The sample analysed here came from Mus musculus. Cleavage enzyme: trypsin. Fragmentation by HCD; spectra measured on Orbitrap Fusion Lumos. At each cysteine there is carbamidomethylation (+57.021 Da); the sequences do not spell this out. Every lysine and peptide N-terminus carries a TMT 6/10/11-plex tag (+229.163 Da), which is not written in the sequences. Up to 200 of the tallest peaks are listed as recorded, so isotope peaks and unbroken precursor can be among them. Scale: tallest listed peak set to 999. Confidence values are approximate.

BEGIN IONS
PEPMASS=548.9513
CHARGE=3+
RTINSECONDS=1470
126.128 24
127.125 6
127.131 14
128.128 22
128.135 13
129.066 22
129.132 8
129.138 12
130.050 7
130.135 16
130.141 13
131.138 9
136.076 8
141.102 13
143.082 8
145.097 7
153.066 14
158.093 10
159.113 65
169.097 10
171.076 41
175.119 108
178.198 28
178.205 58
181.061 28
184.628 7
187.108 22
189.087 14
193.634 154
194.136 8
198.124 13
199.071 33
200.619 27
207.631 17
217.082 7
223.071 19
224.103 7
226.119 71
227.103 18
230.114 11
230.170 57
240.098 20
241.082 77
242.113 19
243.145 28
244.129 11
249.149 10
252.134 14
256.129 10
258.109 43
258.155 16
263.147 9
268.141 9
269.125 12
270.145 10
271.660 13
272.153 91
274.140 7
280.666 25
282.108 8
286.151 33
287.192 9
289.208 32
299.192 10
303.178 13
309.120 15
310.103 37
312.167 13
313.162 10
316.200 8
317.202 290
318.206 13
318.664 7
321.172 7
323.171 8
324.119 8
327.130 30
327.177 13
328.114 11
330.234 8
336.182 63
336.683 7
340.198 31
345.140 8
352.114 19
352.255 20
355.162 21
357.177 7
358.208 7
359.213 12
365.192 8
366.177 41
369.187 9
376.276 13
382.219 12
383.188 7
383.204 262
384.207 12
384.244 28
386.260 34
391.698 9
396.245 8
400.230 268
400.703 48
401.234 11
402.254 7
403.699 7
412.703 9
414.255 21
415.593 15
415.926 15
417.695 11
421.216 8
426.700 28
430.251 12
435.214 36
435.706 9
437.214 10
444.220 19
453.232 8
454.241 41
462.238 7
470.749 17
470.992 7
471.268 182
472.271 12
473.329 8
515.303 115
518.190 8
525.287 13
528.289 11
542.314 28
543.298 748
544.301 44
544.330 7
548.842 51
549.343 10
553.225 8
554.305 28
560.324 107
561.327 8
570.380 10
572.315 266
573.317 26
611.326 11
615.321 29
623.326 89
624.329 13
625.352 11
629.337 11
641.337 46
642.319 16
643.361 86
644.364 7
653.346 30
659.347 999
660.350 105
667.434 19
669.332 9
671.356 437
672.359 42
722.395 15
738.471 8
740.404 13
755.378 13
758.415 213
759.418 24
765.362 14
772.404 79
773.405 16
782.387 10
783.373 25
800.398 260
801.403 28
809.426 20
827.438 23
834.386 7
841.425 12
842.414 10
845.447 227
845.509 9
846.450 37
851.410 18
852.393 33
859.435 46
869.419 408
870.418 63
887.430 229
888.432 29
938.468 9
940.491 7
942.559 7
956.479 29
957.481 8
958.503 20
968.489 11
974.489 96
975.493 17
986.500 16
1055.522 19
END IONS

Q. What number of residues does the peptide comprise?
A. It has 13 residues.

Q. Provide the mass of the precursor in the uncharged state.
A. A neutral mass of 1643.832 Da follows from (m/z − 1.00728) × 3.

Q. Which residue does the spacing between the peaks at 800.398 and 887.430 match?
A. The difference is 87.032, which corresponds to serine (S), residue mass 87.032.

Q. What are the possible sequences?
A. SPEQESVSTAPQR (confidence 99%)

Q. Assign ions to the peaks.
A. 126.13 [reporter], 127.13 [reporter], 127.13 [reporter], 128.13 [reporter], 128.14 [reporter], 129.13 [reporter], 129.14 [reporter], 130.14 [reporter], 130.14 [reporter], 131.14 [reporter], 141.10 [internal AP-CO], 158.09 [y1-NH3+], 159.11 [internal SV-CO], 169.10 [internal AP], 171.08 [internal ST-H2O], 175.12 [y1+], 187.11 [internal SV], 189.09 [internal ST], 198.12 [internal PQ-CO], 199.07 [internal ES-H2O], 200.62 [y3++], 217.08 [internal ES], 226.12 [internal PQ], 227.10 [internal PE], 230.11 [internal EQ-CO], 230.17 [intact tag], 240.10 [internal EQ-H2O], 252.13 [internal TAP-H2O], 256.13 [internal SVS-H2O], 258.11 [internal EQ], 270.15 [internal TAP], 274.14 [internal SVS], 286.15 [y2-NH3+], 289.21 [a1+], 303.18 [y2+], 317.20 [b1+], 318.21 [b1+ iso1], 321.17 [y6-H2O++], 327.13 [internal QES-H2O], 345.14 [internal QES], 355.16 [internal PEQ], 357.18 [internal STAP], 382.22 [y3-H2O+], 383.20 [y3-NH3+], 384.21 [y3-NH3+ iso1], 386.26 [a2+], 396.25 [b2-H2O+], 400.23 [y3+], 401.23 [y3+ iso1], 414.26 [b2+], 454.24 [y4-NH3+], 471.27 [y4+], 472.27 [y4+ iso1], 515.30 [a3+], 525.29 [b3-H2O+], 543.30 [b3+], 544.30 [b3+ iso1], 554.31 [y5-H2O+], 572.32 [y5+], 573.32 [y5+ iso1], 641.34 [y6-H2O+], 642.32 [y6-NH3+], 643.36 [a4+], 644.36 [a4+ iso1], 653.35 [b4-H2O+], 659.35 [y6+], 660.35 [y6+ iso1], 671.36 [b4+], 672.36 [b4+ iso1], 740.40 [y7-H2O+], 758.42 [y7+], 759.42 [y7+ iso1], 772.40 [a5+], 773.41 [a5+ iso1], 782.39 [b5-H2O+], 783.37 [b5-NH3+], 800.40 [b5+], 801.40 [b5+ iso1], 827.44 [y8-H2O+], 845.45 [y8+], 846.45 [y8+ iso1], 859.44 [a6+], 869.42 [b6-H2O+], 870.42 [b6-H2O+ iso1], 887.43 [b6+], 888.43 [b6+ iso1], 956.48 [y9-H2O+], 957.48 [y9-H2O+ iso1], 958.50 [a7+], 968.49 [b7-H2O+], 974.49 [y9+], 975.49 [y9+ iso1], 986.50 [b7+], 1055.52 [b8-H2O+]

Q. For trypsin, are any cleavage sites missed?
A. Zero.